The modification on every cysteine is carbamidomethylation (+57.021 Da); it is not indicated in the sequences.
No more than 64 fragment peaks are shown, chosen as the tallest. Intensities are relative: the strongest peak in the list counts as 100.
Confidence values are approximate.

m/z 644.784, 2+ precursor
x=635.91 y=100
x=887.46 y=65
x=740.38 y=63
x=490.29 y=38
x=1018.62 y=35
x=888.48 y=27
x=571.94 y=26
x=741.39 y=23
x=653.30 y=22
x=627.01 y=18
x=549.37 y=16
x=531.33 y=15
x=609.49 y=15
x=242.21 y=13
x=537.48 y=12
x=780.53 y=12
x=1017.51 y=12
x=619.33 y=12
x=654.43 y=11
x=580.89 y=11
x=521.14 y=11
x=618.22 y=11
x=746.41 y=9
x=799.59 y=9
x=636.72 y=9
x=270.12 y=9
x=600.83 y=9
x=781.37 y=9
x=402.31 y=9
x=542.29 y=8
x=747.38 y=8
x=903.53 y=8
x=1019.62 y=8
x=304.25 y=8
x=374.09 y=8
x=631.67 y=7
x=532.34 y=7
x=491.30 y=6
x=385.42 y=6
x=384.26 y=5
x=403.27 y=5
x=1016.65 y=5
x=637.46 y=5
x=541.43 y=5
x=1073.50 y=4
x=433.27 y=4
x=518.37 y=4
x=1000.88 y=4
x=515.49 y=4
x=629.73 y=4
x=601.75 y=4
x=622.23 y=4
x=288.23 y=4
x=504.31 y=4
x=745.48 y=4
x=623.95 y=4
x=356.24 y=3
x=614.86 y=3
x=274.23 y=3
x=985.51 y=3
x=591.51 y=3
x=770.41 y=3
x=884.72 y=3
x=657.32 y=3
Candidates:
- AGSWFSYGEER (99%)
Modified residues: none; Elemental formula: C58H77N15O19; Theoretical neutral mass: 1287.5520 Da; Protein match: Protein RecA (recA, A0ABT5UK38); Protein's organism: Eubacterium limosum; Residues whose order the peaks leave open: E10-R11
Peak identities:
635.91,prec-H2O^2
887.46,y7
740.38,y6
490.29,y4
888.48,y7 iso1
571.94,y9-H2O^2
741.39,y6 iso1
653.30,y5
549.37,b5
531.33,b5-H2O
609.49,y10^2
537.48,y8^2
654.43,y5 iso1
580.89,y9^2
618.22,b6-H2O
799.59,b7
402.31,b4
304.25,y2
532.34,b5-H2O iso1
491.30,y4 iso1
384.26,b4-H2O
1073.50,y8
433.27,y3
985.51,b9

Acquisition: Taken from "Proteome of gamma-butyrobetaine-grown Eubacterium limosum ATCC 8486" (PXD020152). organism=Eubacterium limosum. Cells lysed (RIPA, urea/thiourea), TCA precipitated, reduced, alkylated, trypsin digested; online 2D LC (high-pH C18 in 8 fractions, then low-pH C18) on Orbitrap Fusion, data-dependent MS/MS. Sample details: strain: ATCC 8486; genome: CP019962.1; material: cells; treatment: gamma-butyrobetaine as growth substrate; dose: 50 mM; medium: defined anaerobic low salt medium. Digestion: trypsin. Spectra were acquired on Orbitrap Fusion. MS2 resolution: low (0.5 m/z tolerance).